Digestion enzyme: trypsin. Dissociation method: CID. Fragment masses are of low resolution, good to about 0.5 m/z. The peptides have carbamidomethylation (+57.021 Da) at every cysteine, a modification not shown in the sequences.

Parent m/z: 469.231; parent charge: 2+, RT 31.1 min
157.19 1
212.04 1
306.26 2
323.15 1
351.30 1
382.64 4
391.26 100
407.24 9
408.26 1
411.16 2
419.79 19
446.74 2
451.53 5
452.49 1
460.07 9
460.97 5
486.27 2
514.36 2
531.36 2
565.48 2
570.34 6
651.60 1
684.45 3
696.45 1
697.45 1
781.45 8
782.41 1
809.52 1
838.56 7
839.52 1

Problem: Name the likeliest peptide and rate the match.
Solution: VGPNYTMR, 0.99

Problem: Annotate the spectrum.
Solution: y_2+ at 306.26 | y_6++ at 391.26 | y_3+ at 407.24 | y_3+ 13C at 408.26 | y_7++ at 419.79 | precursor-H2O++ at 460.07 | b_5-NH3+ at 514.36 | b_5+ at 531.36 | y_4+ at 570.34 | y_5+ at 684.45 | y_6+ at 781.45 | y_6+ 13C at 782.41 | y_7+ at 838.56 | y_7+ 13C at 839.52

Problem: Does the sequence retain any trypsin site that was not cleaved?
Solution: Zero missed sites.

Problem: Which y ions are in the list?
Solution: y2, y3, y4, y5, y6 and y7.

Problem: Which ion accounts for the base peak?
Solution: m/z 391.26 corresponds to y_6++, i.e. the last 6 residues (PNYTMR), charge 2+.

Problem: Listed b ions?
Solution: b5.